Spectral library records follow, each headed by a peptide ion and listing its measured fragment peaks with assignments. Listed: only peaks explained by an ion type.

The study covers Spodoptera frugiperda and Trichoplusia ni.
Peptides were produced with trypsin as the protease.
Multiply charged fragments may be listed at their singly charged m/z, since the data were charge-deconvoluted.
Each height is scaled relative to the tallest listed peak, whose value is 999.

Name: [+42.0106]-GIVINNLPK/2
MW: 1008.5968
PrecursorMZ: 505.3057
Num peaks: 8
147.1130 301 y1
213.1239 477 b2
244.1658 636 y2
312.1919 382 b3
342.1769 346 int(INN)
585.3361 695 y5
698.4200 999 y6
797.4879 654 y7
Estimated confidence: 0.99

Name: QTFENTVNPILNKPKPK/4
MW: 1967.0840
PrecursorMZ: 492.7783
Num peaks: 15
120.0811 892 Imm-F
129.1026 329 y1-H2O
130.0866 213 y1-NH3
147.1131 367 y1
226.1556 177 y2-H2O
244.1660 321 y2
469.3140 359 y4
602.2538 166 b5-H2O
703.3069 356 b6-H2O
711.4508 260 y6
824.5365 546 y7
937.6208 175 y8
1034.6729 999 y9
1131.6960 342 y10-NH3
1148.7153 921 y10
Estimated confidence: 0.99

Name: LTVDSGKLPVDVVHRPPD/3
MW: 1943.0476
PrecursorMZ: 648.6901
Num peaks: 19
173.1286 89 int(TV-CO)
187.1449 197 a2
197.1286 82 b2-H2O
201.1240 54 int(TV)
215.1392 273 b2
296.1997 80 b3-H2O
311.1612 78 y5^2
328.1508 102 y3
484.2453 61 y4
565.8002 96 y10^2
577.3115 69 y16^3
621.3091 350 y5
720.3807 102 y6
758.4050 74 y14^2
815.9308 241 y15^2
819.4344 94 y7
865.4672 78 y16^2
934.4617 106 y8
1130.5984 999 y10
Estimated confidence: 0.99